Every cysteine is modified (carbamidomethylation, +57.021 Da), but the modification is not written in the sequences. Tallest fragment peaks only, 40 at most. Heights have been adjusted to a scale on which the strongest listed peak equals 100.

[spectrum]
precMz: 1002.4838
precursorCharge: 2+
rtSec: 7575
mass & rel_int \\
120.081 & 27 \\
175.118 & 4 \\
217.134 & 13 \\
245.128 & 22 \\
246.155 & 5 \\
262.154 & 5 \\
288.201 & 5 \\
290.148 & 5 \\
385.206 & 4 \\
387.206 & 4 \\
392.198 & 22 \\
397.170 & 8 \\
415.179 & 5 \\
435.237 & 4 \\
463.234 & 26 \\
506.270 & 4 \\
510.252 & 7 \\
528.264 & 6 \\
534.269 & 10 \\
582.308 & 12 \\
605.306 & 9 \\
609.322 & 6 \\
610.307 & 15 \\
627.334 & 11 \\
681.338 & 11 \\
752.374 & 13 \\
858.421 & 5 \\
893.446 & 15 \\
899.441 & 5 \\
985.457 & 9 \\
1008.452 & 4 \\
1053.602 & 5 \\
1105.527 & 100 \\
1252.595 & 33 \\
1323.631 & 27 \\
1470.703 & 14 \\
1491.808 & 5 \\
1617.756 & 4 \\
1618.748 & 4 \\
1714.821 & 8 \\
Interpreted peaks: imm F = 120.081, y_1 = 175.118, int(FP-CO) = 217.134, int(FP) = 245.128, y_2 = 246.155, a_3 = 262.154, b_3 = 290.148, b_4 = 387.206, int(FPF) = 392.198, int(AFPF) = 463.234, b_5 = 534.269, b_6 = 681.338, b_7 = 752.374, y_9 = 893.446, b_8 = 899.441, y_11 = 1105.527, y_12 = 1252.595, y_13 = 1323.631, y_14 = 1470.703, y_15 = 1617.756, y_15 13C = 1618.748, y_16 = 1714.821
Best candidate: AAFPFFAFPDGGTGVFEAR
How sure: very high, 99%
Mods: none; Precursor mass error: -2.3 ppm; Backbone bonds with an ion: 9 of 18; Observed mass: 2002.953 Da

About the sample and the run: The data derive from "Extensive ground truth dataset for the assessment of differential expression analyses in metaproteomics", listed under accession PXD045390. Protease for the digest: trypsin. Measured on Orbitrap Exploris 480 (HCD).